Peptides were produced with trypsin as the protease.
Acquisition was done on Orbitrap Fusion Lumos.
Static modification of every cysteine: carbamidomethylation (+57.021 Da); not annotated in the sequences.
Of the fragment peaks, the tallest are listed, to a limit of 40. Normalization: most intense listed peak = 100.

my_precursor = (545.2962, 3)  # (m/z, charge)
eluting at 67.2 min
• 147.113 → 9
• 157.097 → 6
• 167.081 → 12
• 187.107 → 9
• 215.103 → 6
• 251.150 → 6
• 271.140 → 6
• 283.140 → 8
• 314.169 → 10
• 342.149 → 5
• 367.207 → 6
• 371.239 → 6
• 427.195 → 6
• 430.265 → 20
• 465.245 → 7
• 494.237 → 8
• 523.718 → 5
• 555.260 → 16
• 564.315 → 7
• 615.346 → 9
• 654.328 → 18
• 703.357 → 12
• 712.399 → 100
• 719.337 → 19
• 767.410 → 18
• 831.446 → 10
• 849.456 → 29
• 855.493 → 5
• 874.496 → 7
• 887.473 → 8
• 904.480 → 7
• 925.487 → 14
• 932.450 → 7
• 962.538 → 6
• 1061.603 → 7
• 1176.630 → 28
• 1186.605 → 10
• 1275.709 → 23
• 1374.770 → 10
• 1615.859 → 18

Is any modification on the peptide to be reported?
Negative.

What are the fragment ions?
147.113 y1
187.107 internal SV
215.103 internal VD
251.150 internal LH
283.140 internal PGQ
314.169 internal VVD
342.149 b3-NH3
430.265 y4
465.245 internal DVLH
555.260 b5-H2O
615.346 y6
654.328 b6-H2O
712.399 y7
767.410 b7-H2O
831.446 y8-H2O
849.456 y8
962.538 y9
1061.603 y10
1176.630 y11
1186.605 b11-H2O
1275.709 y12
1374.770 y13

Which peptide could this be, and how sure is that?
QMVVDVLHPGQPSVK 99%

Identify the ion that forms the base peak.
mz=712.399; ion=y7; description=the last 7 residues (PGQPSVK), charge 1+

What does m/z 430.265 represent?
Assignment for m/z 430.265: y4, i.e. the last 4 residues (PSVK), charge 1+.

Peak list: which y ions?
y1, y4, y6, y7, y8, y9, y10, y11, y12 and y13.

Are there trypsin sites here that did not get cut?
It has none.